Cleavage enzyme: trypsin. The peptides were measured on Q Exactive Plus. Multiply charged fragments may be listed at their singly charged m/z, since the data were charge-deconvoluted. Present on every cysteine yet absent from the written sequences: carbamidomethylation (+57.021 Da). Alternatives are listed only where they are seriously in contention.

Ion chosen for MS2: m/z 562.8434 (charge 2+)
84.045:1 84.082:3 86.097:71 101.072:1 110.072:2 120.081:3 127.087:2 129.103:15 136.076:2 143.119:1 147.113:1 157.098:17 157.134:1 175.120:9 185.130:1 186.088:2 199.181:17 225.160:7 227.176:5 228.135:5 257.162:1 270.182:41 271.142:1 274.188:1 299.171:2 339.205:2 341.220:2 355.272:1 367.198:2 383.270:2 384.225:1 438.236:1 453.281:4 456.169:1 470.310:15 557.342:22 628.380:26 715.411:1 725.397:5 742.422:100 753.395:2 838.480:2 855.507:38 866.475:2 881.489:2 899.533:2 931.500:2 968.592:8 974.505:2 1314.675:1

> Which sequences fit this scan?
GVLINASPVVR
Posterior probability: 99%

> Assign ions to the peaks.
86.097 immonium L/I
129.103 a2
157.098 b2
175.120 y1
186.088 int NA
199.181 int LI-CO
227.176 int LI
228.135 int IN
257.162 y2-NH3
270.182 b3
274.188 y2
299.171 int INA
341.220 int LIN
355.272 a4
383.270 b4
453.281 y4-NH3
470.310 y4
557.342 y5
628.380 y6
725.397 y7-NH3
742.422 y7
838.480 y8-NH3
855.507 y8
968.592 y9

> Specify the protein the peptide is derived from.
Low specificity L-threonine aldolase (DN595_01505, A0AB37VRS3), residues 298 to 308 (other genes whose proteins hold it: 5).